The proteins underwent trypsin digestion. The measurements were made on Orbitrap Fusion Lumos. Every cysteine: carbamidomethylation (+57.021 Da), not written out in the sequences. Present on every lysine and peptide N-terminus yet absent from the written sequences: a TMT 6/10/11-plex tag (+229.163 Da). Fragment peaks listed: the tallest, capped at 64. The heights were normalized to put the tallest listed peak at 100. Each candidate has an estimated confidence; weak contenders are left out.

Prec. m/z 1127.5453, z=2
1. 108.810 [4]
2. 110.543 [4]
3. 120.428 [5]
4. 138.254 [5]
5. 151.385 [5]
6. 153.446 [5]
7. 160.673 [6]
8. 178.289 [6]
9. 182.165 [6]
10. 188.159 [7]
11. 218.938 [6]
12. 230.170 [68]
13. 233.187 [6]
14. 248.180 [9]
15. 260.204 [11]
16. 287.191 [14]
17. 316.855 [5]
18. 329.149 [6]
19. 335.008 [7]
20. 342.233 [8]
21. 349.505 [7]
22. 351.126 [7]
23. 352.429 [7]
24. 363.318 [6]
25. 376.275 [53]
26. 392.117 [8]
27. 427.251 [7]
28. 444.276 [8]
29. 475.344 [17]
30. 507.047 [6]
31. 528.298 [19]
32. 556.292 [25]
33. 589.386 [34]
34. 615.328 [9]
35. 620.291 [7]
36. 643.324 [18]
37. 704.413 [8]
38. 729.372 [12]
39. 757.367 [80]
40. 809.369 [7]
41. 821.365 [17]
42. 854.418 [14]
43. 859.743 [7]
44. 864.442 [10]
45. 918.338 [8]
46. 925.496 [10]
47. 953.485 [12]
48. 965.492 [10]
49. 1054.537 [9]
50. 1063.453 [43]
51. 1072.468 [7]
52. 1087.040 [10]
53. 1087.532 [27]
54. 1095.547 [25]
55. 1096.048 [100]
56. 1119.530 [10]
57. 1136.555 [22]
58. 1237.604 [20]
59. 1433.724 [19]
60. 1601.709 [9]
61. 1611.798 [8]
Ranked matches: {"GM(ox)GESNPVTGNTCDNVK": "99%"}
PTMs: oxidation on M2
Formula: C85[13C]8H154N24[15N]2O34S2
Theoretical neutral mass: 2253.0771 Da
Matched intensity: 54%
Bond coverage: 11 of 16
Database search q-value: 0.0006
Explained peaks:
| m/z | ion |
|---|---|
| 230.170 | cleaved tag |
| 287.191 | b1 |
| 376.275 | y1 |
| 427.251 | b3-CH4SO |
| 475.344 | y2 |
| 556.292 | b4-CH4SO |
| 589.386 | y3 |
| 620.291 | b4 |
| 643.324 | b5-CH4SO |
| 704.413 | y4 |
| 757.367 | b6-CH4SO |
| 821.365 | b6 |
| 854.418 | b7-CH4SO |
| 864.442 | y5 |
| 953.485 | b8-CH4SO |
| 965.492 | y6 |
| 1054.537 | b9-CH4SO |
| 1095.547 | prec-CH4SO++ |
| 1119.530 | y8-NH3 |
| 1136.555 | y8 |
| 1237.604 | y9 |
| 1433.724 | y11 |
| 1601.709 | b14-CH4SO |